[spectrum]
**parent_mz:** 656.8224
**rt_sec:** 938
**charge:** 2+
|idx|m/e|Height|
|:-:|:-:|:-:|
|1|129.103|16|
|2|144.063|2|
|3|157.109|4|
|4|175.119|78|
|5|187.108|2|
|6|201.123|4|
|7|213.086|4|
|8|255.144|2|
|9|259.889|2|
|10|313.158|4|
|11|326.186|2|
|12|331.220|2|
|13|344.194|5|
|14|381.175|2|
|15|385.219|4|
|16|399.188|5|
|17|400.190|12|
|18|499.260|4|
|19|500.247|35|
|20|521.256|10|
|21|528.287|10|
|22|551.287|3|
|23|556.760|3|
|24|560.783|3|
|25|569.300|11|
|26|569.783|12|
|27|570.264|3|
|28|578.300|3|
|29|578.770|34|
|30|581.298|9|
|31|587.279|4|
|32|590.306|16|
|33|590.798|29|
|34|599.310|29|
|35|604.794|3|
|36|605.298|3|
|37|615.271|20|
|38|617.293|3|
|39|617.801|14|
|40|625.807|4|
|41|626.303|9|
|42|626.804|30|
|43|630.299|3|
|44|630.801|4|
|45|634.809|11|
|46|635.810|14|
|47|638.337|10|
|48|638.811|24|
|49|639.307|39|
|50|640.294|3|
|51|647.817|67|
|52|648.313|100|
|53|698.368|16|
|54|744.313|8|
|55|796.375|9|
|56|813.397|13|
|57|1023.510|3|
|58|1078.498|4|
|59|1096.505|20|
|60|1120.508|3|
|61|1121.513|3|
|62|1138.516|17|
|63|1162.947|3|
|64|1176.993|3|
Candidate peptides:
* DLRN(+0.98)DEHTRR	0.99
Mods: deamidation on N4
Molecular formula: C51H85N21O20
Precursor error: +1.7 ppm
Cleavages seen: 7 of 9
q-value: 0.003
Species: Homo sapiens
Order taken from the database: L2-R3, H7-T8
Labelled peaks: 157.11 = y1-H2O | 175.12 = y1 | 201.12 = a2 | 331.22 = y2 | 385.22 = b3 | 500.25 = b4 | 587.28 = a5 | 590.31 = y9-H2O^2 | 590.80 = y9-NH3^2 | 599.31 = y9^2 | 615.27 = b5 | 647.82 = p-H2O^2 | 648.31 = p-NH3^2 | 698.37 = y5 | 744.31 = b6 | 796.38 = y6-NH3 | 813.40 = y6 | 1120.51 = b9-H2O | 1121.51 = b9-NH3 | 1138.52 = b9

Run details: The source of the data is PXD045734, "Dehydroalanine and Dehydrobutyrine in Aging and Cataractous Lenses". The biological source of the sample is Homo sapiens. The study quantifies dehydroalanine and dehydrobutyrine modifications on human lens proteins as a function of donor age and age-related nuclear cataract. Lenses from donors of different age groups, with or without cataract, were dissected into regions and fractionated by solubility before label-free proteomics. Sample details: material: lens fiber cells; extract: urea-insoluble fraction. Enzyme used for proteolysis: trypsin. The peptide ions were fragmented by HCD; the mass spectrometer was Q Exactive.